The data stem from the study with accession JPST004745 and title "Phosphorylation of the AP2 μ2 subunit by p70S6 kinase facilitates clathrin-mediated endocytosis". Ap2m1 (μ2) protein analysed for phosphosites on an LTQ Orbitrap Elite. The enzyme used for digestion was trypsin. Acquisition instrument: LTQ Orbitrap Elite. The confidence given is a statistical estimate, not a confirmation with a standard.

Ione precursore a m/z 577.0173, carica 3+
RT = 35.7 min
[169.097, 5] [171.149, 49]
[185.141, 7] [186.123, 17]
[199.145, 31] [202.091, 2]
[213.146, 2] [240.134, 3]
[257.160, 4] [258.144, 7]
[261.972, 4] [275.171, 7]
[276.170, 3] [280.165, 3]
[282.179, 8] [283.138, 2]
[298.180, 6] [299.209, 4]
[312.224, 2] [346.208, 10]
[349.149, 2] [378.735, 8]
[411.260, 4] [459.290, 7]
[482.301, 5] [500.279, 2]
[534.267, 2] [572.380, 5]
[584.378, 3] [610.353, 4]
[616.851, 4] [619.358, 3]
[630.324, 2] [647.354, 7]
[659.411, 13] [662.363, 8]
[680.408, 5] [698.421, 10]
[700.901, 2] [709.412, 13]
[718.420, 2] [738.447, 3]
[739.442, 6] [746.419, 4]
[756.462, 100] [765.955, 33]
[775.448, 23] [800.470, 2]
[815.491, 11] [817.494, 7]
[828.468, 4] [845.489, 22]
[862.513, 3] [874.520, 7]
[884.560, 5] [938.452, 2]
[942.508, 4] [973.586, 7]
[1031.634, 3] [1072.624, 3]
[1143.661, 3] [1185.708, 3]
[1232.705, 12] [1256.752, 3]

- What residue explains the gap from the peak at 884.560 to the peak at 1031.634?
  Peak-to-peak difference 147.074; matches phenylalanine (F), residue mass 147.068.

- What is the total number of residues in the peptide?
  Its length is 15 residues.

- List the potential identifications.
  VVIK(+57.02)SNFKPSLLAQK
Probability: 0.90
Lower-ranked matches: n/a

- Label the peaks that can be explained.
  171.149 [a2]; 199.145 [b2]; 257.160 [y2-18]; 258.144 [y2-17]; 275.171 [y2]; 276.170 [internal FK]; 299.209 [internal IK(+57.02)]; 312.224 [b3]; 346.208 [y3]; 349.149 [internal SNF]; 378.735 [y7(2+)]; 411.260 [internal PSLL]; 459.290 [y4]; 482.301 [internal PSLLA]; 534.267 [internal K(+57.02)SNF]; 572.380 [y5]; 584.378 [b5]; 610.353 [internal PSLLAQ]; 616.851 [y11(2+)]; 659.411 [y6]; 680.408 [b6-18]; 698.421 [b6]; 700.901 [y12-17(2+)]; 709.412 [y12(2+)]; 738.447 [y7-18]; 739.442 [y7-17]; 756.462 [y7]; 765.955 [y13(2+)]; 815.491 [y14(2+)]; 817.494 [a7]; 828.468 [b7-17]; 845.489 [b7]; 884.560 [y8]; 973.586 [b8]; 1031.634 [y9]; 1232.705 [y11]

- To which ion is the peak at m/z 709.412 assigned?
  The peak at m/z 709.412 is y12(2+): the last 12 residues (KSNFKPSLLAQK), charge 2+.

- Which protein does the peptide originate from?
  AP-2 complex subunit mu (Ap2m1, P84092, Rattus norvegicus), residues 305 to 319.

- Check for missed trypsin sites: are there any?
  Count: 0.